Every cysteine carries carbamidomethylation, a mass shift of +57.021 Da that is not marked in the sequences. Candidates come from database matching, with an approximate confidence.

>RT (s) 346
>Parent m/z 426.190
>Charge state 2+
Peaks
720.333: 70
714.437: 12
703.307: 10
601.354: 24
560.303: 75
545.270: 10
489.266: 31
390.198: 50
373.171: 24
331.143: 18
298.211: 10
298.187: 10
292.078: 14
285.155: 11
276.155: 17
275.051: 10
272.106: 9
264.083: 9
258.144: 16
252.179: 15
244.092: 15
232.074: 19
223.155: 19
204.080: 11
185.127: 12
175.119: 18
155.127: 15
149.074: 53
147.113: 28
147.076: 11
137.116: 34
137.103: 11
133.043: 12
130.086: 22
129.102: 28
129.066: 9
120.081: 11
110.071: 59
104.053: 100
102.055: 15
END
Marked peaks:
| m/z | ion |
|---|---|
| 104.053 | immonium M |
| 560.303 | y5 |
| 720.333 | y6 |
| 390.198 | y3 |
| 489.266 | y4 |
| 129.102 | y1-H2O |
| 147.113 | y1 |
| 373.171 | y3-NH3 |
| 130.086 | y1-NH3 |
| 232.074 | CA internal |
| 331.143 | CAV internal |
| 276.155 | y2 |
| 258.144 | y2-H2O |
| 102.055 | immonium E |
| 244.092 | NE internal |
| 292.078 | b2 |
| 133.043 | immonium C(cam) |
| 204.080 | CA-CO internal |
| 285.155 | AVN internal |
| 703.307 | y6-NH3 |
| 264.083 | a2 |
Plausible peptides:
  MCAVNEK | 99%
Mods: only the fixed ones; Calculated mass: 850.3677 Da; Intensity explained: 63%; Source protein: Pantothenate kinase 3 (PANK3, Q9H999); Position in protein: 307-313; Taxon: Homo sapiens; Order not shown by the fragments: none

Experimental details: The sample comes from Homo sapiens. Sample details: strain: HEK293; material: cells; extract: total proteome; method: SILAC labelling; fraction: 07. Enzyme: trypsin. Fragmentation mode: HCD.